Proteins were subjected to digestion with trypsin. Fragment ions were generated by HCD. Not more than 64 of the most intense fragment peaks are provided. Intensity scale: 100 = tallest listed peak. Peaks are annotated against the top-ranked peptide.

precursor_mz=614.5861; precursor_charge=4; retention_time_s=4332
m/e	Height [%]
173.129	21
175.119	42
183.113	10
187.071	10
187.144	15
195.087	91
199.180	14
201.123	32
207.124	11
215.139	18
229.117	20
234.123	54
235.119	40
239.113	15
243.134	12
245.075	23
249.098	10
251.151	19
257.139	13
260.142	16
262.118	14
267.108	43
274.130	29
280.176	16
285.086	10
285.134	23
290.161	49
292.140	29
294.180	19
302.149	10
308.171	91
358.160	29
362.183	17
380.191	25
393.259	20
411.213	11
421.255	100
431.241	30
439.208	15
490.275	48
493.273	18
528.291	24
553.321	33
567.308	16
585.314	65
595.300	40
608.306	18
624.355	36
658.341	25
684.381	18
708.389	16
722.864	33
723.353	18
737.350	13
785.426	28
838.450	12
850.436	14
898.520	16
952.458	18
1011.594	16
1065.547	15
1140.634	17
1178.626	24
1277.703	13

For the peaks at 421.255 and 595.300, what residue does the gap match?
Difference 174.045, in line with cysteine (C) with propionamide (residue mass 174.046).

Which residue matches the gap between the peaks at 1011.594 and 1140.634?
Gap of 129.040 observed, consistent with residue mass 129.043 for glutamate (E).

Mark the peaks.
294.180,y2
431.241,y3
528.291,y4
585.314,y5
684.381,y6
785.426,y7
898.520,y8
1011.594,y9
1140.634,y10
1277.703,y11
195.087,b2
308.171,b3
421.255,b4
595.300,b5
708.389,b6
952.458,b8
1065.547,b9
1178.626,b10
658.341,b11^2
722.864,b12^2
290.161,b3-H2O
280.176,a3
393.259,a4
567.308,a5
173.129,int TV-CO
183.113,int TV-H2O
187.144,int LT-CO
201.123,int TV
207.124,int PH-CO
215.139,int LT
229.117,int DL
235.119,int PH
239.113,int HE-CO
243.134,int IE
245.075,int ED
249.098,int HE-H2O
251.151,int IH
257.139,int HF-CO
267.108,int HE
285.134,int HF
292.140,int GPH
358.160,int IED
362.183,int IHE-H2O
380.191,int IHE
439.208,int GPHF
493.273,int LIHE

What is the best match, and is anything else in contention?
HGIIC[Propionamide]IEDLIHEILTVGPHFK (high, 90%)

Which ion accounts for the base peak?
What appears at m/z 421.255 is b4, namely the first 4 residues (HGII), charge 1+.

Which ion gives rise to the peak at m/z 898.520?
m/z 898.520 represents y8, namely the last 8 residues (LTVGPHFK), charge 1+.

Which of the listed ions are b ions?
b2, b3, b4, b5, b6, b8, b9, b10, b11 and b12.

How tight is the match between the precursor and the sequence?
Using the theoretical m/z of 614.5846, one obtains an error of +2.4 ppm.